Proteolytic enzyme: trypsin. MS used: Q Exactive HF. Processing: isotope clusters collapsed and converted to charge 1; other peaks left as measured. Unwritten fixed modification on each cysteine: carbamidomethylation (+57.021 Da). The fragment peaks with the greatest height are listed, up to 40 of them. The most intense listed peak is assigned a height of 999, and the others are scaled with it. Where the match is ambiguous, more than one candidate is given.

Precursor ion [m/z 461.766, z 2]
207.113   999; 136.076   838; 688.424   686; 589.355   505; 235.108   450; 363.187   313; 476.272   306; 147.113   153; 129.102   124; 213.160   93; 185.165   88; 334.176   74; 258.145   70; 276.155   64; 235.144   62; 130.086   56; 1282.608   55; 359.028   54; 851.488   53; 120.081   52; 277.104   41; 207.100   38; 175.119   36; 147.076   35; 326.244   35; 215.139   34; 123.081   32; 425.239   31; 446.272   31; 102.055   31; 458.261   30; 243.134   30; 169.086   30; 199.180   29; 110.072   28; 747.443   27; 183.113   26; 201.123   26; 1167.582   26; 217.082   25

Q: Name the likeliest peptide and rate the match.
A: AYVLLSEK
Conf.: secure
Other possibilities: nothing close

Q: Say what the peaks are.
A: {"y1": 147.113, "y2": 276.155, "y3": 363.187, "y4": 476.272, "y5": 589.355, "y6": 688.424, "y7": 851.488, "b2": 235.108, "b3": 334.176, "y1-H2O": 129.102, "y1-NH3": 130.086, "y2-H2O": 258.145, "y4-H2O": 458.261, "a2": 207.113, "int(LS-H2O)": 183.113, "int(VL-CO)": 185.165, "int(LS)": 201.123, "int(VL)": 213.160, "int(SE)": 217.082, "int(VLL)": 326.244, "imm(E)": 102.055, "imm(Y)": 136.076}

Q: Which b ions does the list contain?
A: b2 and b3.